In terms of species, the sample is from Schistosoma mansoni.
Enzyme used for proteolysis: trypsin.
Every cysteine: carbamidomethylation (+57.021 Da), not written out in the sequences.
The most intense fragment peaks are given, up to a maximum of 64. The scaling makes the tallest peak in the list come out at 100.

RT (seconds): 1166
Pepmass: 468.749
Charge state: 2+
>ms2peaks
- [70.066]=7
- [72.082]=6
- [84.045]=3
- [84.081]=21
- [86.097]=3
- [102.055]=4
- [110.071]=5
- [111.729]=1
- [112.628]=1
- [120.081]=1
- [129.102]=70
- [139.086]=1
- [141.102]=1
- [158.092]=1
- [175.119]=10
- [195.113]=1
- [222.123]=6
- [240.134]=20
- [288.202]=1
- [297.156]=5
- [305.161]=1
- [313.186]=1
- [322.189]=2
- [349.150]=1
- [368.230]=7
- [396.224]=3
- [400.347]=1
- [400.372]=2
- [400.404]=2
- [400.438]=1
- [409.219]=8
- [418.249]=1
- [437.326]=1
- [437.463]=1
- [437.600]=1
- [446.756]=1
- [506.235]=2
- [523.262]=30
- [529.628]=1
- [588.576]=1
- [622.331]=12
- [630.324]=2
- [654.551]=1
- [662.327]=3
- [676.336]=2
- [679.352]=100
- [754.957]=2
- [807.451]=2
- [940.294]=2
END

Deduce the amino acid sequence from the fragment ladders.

Given a precursor m/z of 468.749 and a charge of 2+, the neutral mass equals 935.483 Da.

Take water plus a proton (19.018) as the start and read the y series from the C-terminus:
y1 175.119: +156.101 = R
y2 322.189: +147.070 = F
y3 409.219: +87.030 = S
y4 523.262: +114.043 = N
y5 622.331: +99.069 = V
y6 679.352: +57.021 = G
y7 807.451: +128.099 = K
Step from the last y ion to MH+: 129.04 = E

The peptide in the match is EKGVNSFR, at 935.482 Da by calculation.

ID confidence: 99%
Ions assigned: y1 (175.12), y2 (322.19), y3 (409.22), y4 (523.26), y5 (622.33), y6 (679.35), y7 (807.45), y1-NH3 (158.09), y2-NH3 (305.16), y4-NH3 (506.24), y6-NH3 (662.33), b2-H2O (240.13), b3-H2O (297.16), b4-H2O (396.22), a1 (102.06), int NSF (349.15), V immonium (72.08), E-H2O immonium (84.05), K-NH3 immonium (84.08), F immonium (120.08)